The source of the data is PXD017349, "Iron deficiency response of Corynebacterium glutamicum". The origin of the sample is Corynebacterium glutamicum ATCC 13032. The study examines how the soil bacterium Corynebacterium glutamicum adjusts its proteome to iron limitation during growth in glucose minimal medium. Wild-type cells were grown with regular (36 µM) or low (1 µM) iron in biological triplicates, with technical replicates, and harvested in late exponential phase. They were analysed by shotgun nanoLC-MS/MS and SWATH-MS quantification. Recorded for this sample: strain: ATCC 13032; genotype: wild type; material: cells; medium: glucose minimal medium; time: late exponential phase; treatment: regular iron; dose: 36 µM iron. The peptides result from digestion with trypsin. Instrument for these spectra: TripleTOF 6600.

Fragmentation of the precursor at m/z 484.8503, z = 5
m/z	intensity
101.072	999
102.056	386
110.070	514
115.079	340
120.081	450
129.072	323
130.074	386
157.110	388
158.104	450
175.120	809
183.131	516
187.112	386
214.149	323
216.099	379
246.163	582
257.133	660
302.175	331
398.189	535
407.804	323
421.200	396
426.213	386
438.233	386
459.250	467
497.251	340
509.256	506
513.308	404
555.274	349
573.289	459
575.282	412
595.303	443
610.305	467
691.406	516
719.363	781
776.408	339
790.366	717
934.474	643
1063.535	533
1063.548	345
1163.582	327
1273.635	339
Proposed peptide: SGHRAPLGTGEVGAQLVAESQEAR
Probability correct: 90%
Mods: none | Chemical formula: C100H166N34O36 | Theoretical neutral mass: 2419.2204 Da | Intensity explained: 44% | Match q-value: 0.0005 | Measured neutral mass: 2419.215 Da
Peak identities:
imm(Q) 101.072
imm(E) 102.056
imm(H) 110.070
y1-18 157.110
y1 175.120
internal-GTG 216.099
b4-17 421.200
b5 509.256
internal-PLGTGE 555.274
b12-17^2 573.289
b13^2 610.305
b8 776.408
y7 790.366
b10 934.474
b11 1063.535
b14-17 1273.635